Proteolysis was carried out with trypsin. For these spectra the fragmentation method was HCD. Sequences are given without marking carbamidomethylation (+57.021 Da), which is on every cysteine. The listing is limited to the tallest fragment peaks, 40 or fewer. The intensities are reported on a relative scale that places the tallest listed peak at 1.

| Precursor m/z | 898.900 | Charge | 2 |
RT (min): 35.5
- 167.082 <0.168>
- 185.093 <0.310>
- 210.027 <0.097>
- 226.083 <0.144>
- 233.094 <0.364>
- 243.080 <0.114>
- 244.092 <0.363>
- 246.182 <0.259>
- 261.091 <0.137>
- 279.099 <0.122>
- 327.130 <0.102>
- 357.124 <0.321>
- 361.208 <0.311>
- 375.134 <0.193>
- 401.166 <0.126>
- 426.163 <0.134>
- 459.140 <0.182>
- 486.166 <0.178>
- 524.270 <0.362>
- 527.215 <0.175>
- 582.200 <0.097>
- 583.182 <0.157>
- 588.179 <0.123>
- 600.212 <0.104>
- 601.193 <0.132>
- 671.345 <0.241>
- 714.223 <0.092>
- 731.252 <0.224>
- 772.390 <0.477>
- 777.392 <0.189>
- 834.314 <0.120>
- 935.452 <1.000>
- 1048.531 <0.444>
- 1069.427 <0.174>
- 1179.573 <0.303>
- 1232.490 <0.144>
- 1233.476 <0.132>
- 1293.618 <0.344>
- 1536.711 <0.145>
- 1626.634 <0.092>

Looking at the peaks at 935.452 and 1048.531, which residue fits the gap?
The residue mass of leucine or isoleucine (L/I) is 113.084, which matches the gap of 113.079.

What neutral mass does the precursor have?
1795.785 Da, found by subtracting 1.00728 from the m/z and multiplying the difference by 2.

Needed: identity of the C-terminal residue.
Lysine [K].

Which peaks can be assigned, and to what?
246.182 y2 +VK; 361.208 y3 +D; 524.270 y4 +Y; 671.345 y5 +F; 772.390 y6 +T; 935.452 y7 +Y; 1048.531 y8 +I; 1179.573 y9 +M; 1293.618 y10 +N; 1536.711 y12 +NE; 261.091 b2 +EM; 375.134 b3 +N; 243.080 b2-H2O; 357.124 b3-H2O; 486.166 b4-H2O; 600.212 b5-H2O; 601.193 b5-NH3; 731.252 b6-H2O; 233.094 a2; 226.083 internal NE-H2O; 244.092 internal NE; 279.099 internal YD; 527.215 internal TFYD

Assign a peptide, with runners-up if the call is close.
EMNENMIYTFYDVK, secure

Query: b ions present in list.
b2 and b3.

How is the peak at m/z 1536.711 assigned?
m/z 1536.711, ion y12, the last 12 residues (NENMIYTFYDVK), charge 1+.